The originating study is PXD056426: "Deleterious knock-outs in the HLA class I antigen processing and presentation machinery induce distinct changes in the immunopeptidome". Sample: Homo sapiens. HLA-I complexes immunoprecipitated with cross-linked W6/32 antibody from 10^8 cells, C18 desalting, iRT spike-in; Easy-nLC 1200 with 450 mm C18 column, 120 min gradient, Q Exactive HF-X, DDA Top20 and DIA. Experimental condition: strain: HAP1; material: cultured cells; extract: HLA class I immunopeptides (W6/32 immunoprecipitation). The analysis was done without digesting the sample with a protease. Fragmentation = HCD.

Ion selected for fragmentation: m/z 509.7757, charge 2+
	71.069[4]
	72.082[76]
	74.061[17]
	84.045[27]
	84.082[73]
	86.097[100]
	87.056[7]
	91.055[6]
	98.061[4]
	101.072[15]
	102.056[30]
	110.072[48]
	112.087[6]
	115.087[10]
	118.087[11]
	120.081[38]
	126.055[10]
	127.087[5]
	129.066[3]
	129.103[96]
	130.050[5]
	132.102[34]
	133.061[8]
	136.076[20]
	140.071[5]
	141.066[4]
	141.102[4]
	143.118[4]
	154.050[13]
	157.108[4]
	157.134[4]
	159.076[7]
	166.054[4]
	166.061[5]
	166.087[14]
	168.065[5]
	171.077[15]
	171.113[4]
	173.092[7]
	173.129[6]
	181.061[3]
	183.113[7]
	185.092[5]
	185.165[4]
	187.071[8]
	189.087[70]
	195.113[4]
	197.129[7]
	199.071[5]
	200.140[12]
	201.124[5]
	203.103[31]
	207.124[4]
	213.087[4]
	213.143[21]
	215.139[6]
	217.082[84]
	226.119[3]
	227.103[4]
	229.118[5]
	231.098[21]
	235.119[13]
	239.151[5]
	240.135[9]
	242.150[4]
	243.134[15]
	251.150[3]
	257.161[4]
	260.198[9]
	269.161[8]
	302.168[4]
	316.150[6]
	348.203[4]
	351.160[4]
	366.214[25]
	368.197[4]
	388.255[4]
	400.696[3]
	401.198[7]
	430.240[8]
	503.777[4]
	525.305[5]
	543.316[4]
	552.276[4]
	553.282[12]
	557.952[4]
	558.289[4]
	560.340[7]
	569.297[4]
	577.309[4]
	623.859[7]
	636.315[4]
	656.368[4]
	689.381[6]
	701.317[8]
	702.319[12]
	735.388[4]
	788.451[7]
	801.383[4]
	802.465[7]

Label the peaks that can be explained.
imm L/I 86.097; b(2) 217.082; imm K-NH3 84.082; a(2) 189.087; y(1) 132.102; imm E 102.056; imm E-H2O 84.045; imm T 74.061; imm Q 101.072; y(2) 260.198; y(7) 802.465; y(5) 560.340; y(6) 689.381; b(2)-H2O 199.071; y(3) 388.255; a(3) 302.168; y(5)-NH3 543.316

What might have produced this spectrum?
SELETAQKL
Est. probability: 99%

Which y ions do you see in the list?
y1, y2, y3, y5, y6 and y7.

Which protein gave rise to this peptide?
Adenylate kinase 8 (AK8, Q96MA6), residues 211 to 219.